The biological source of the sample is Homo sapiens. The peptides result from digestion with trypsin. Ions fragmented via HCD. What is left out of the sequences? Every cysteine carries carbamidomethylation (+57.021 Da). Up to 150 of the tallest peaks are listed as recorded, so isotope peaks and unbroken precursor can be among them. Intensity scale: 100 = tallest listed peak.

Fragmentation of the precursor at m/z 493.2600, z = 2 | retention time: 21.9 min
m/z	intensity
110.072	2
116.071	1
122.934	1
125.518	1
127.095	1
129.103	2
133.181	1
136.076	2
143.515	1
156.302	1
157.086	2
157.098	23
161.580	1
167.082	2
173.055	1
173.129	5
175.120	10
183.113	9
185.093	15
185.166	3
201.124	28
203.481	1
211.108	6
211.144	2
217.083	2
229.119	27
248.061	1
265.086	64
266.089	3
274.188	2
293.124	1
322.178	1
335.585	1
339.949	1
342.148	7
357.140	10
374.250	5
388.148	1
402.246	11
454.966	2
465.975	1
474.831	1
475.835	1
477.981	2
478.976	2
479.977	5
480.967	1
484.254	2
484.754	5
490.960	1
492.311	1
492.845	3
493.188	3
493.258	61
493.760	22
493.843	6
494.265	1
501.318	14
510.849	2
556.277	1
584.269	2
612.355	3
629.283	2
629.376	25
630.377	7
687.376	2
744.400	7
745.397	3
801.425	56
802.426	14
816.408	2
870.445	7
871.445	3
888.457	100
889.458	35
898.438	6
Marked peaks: 175.120 is y1, 274.188 is y2, 402.246 is y3, 501.318 is y4, 629.376 is y5, 744.400 is y6, 801.425 is y7, 888.457 is y8, 185.093 is b2, 357.140 is b4, 584.269 is b6, 612.355 is y5-17, 870.445 is y8-18, 167.082 is b2-18, 157.098 is a2, 556.277 is a6, 484.254 is precursor-18(2+), 493.258 is precursor(2+), 173.055 is int GD, 388.148 is int SGDQ, 493.760 is precursor(2+) isotope, 494.265 is precursor(2+) 2nd isotope, 630.377 is y5 isotope, 745.397 is y6 isotope, 802.426 is y7 isotope, 871.445 is y8-18 isotope, 889.458 is y8 isotope
Leading candidate: PSGDQVQVR, probability 99%
Modified residues: none; Formula: C40H68N14O15; Precursor mass error: +6.7 ppm; Intensity explained: 65%; Bond coverage: 8 of 8; From protein: Glutamyl aminopeptidase (ENPEP, Q07075); Taxon: Homo sapiens; Order taken from the database: none